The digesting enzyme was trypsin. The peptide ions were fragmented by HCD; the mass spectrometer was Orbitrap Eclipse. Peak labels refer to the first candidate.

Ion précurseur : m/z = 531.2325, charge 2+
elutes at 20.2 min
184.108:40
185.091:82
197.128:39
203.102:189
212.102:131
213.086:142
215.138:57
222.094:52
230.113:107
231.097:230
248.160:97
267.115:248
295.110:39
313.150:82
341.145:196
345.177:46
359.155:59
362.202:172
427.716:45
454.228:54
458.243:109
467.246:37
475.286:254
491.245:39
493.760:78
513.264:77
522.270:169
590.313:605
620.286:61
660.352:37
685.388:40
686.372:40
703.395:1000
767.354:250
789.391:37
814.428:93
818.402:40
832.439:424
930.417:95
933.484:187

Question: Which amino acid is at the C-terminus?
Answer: Lysine (K).

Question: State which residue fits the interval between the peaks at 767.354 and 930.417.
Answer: The interval measures 163.063 and matches tyrosine (Y), residue mass 163.063.

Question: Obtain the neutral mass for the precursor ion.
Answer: The calculation (m/z − 1.00728) × 2 returns 1060.450 Da.

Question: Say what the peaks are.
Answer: 362.20 is y3 +TNK | 491.25 is y4 +E | 620.29 is y5 +E | 767.35 is y6 +F | 930.42 is y7 +Y | 295.11 is b2 +MY | 345.18 is y3-NH3 | 267.12 is a2

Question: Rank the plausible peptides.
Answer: MYFEETNK
Chance of being right: 99%